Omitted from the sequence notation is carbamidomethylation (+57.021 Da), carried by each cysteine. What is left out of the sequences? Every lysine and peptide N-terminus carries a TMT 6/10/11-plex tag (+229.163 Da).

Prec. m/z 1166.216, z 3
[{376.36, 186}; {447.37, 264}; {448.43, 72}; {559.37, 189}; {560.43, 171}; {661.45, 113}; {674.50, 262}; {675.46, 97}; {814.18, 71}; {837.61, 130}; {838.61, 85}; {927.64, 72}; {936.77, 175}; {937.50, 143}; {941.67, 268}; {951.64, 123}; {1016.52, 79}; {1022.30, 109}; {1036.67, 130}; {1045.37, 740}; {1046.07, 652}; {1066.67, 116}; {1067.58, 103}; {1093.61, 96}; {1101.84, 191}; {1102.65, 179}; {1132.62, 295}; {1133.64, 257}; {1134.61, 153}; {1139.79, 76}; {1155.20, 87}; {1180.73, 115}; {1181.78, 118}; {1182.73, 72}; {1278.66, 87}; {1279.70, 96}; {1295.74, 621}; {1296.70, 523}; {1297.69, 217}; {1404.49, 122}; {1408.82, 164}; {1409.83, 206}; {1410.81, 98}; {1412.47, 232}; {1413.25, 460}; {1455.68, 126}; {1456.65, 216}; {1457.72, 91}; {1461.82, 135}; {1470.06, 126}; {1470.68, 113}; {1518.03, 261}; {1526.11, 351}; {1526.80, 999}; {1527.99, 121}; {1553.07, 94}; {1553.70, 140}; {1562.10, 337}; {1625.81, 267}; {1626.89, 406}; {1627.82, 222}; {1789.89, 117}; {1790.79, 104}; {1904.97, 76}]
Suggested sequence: TLDPDDM(+15.99)VYCGIYDNALDNDNYNLAK [almost certain]
Molecular formula: C145[13C]8H232N34[15N]2O53S2
Calculated mass: 3495.6216 Da
Cleavages seen: 14 of 25
Observed mass: 3495.626 Da
Ion assignments:
1045.37 b16++
1295.74 y9
1296.70 y9 M+1
1526.11 b24++
1132.62 b8
1625.81 b12
447.37 y2
674.50 y4
1133.64 b8 M+1
1412.47 b22++ or y22-H2O++
1101.84 y17++ or b17++
559.37 b3
376.36 y1
936.77 y14++
560.43 y3
1408.82 y10
1461.82 y11-H2O
837.61 y5
1455.68 b10
1470.06 y23++
951.64 y6
1066.67 y7
1180.73 y8
675.46 y4 M+1
1278.66 y9-NH3 or b9-NH3
838.61 y5 M+1
1016.52 b7-NH3
448.43 y2 M+1
927.64 y14-H2O++

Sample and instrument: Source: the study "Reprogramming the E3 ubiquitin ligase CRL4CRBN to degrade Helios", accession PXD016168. Sample from Homo sapiens. Conditions of this sample: run type: fraction series; strain: Jurkat; material: cells; health: T-cell acute lymphoblastic leukemia cell line; time: 4 hours; tmt channels: vehicle (DMSO) x3, ALV1 1 µM, ALV2 1 µM; fraction: 19. Enzyme: trypsin. Instrument: Orbitrap Fusion Lumos; fragmentation: CID. Expect fragment mass errors of up to 0.5 m/z.